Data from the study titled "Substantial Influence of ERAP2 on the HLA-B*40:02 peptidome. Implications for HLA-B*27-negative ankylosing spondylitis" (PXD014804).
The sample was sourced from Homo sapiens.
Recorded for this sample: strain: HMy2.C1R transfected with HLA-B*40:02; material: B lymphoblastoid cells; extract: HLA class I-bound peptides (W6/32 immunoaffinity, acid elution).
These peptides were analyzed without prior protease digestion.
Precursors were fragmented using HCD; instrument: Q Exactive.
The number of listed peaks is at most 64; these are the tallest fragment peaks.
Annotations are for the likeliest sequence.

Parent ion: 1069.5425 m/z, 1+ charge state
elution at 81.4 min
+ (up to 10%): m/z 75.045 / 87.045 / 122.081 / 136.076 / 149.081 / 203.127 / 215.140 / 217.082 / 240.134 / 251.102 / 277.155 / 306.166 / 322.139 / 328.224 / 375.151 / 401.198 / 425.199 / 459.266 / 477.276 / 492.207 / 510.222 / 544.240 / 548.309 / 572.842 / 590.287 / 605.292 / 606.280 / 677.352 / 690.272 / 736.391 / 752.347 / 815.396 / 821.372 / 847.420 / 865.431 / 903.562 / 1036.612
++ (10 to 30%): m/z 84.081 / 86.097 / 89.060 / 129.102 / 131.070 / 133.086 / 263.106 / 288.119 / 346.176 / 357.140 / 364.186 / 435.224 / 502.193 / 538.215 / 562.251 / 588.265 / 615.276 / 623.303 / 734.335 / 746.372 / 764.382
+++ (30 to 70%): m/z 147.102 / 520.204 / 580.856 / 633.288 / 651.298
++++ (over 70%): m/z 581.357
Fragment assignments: 306.166 is y3 +TSV, 217.082 is b2 +SE, 288.119 is b3 +A, 375.151 is b4 +S, 538.215 is b5 +Y, 651.298 is b6 +L, 764.382 is b7 +I, 865.431 is b8 +T, 520.204 is b5-18, 633.288 is b6-18, 746.372 is b7-18, 847.420 is b8-18, 510.222 is a5, 623.303 is a6, 736.391 is a7, 322.139 is internal ASY, 328.224 is internal LIT, 346.176 is internal SYL-18, 364.186 is internal SYL, 435.224 is internal ASYL, 86.097 is imm L/I, 136.076 is imm Y
Sequence: SEASYLITSV
Conf.: 99%
Elemental formula: C47H76N10O18 | Theoretical neutral mass: 1068.5339 Da | Share of listed intensity explained: 40% | Backbone bonds with an ion: 7 of 9 | Precursor neutral mass: 1068.535 Da